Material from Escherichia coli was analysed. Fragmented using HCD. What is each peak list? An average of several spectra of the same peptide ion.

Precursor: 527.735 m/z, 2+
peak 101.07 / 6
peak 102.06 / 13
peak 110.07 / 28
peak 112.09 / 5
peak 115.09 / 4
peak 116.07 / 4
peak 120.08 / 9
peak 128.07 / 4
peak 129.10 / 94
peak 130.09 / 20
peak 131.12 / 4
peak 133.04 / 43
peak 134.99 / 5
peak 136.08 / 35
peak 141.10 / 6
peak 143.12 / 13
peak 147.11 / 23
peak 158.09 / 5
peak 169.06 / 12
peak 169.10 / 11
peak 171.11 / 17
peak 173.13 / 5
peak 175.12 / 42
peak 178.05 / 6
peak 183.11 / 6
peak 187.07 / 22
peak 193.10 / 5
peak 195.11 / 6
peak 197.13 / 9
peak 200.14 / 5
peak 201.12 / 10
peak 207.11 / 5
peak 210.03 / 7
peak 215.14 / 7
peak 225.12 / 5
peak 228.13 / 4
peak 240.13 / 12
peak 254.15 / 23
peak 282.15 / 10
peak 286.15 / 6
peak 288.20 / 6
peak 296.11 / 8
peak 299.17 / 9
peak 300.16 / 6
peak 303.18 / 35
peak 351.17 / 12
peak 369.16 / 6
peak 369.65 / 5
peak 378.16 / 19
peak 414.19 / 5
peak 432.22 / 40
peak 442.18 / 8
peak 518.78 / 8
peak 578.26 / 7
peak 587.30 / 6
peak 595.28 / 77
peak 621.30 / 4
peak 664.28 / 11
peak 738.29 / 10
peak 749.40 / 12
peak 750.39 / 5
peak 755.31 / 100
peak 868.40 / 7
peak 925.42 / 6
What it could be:
- EGIC[Carbamidomethyl]YEQR, 99%
Modifications: carbamidomethylation on C4; Intensity explained: 57%; Order not shown by the fragments: none
Annotated peaks:
| m/z | ion |
|---|---|
| 755.31 | y5 |
| 595.28 | y4 |
| 133.04 | imm. C(cam) |
| 175.12 | y1 |
| 432.22 | y3 |
| 303.18 | y2 |
| 136.08 | imm. Y |
| 187.07 | b2 |
| 378.16 | y5^2+ |
| 171.11 | int GI |
| 143.12 | int GI-CO |
| 102.06 | a1 |
| 169.06 | b2-H2O |
| 282.15 | b3-H2O |
| 738.29 | y5-NH3 |
| 442.18 | b4-H2O |
| 578.26 | y4-NH3 |
| 868.40 | y6 |
| 101.07 | imm. Q |
| 286.15 | y2-NH3 |
| 925.42 | y7 |
| 300.16 | b3 |
| 369.16 | y5-H2O^2+ |
| 369.65 | y5-NH3^2+ |
| 158.09 | y1-NH3 |
| 112.09 | imm. R-NH3 |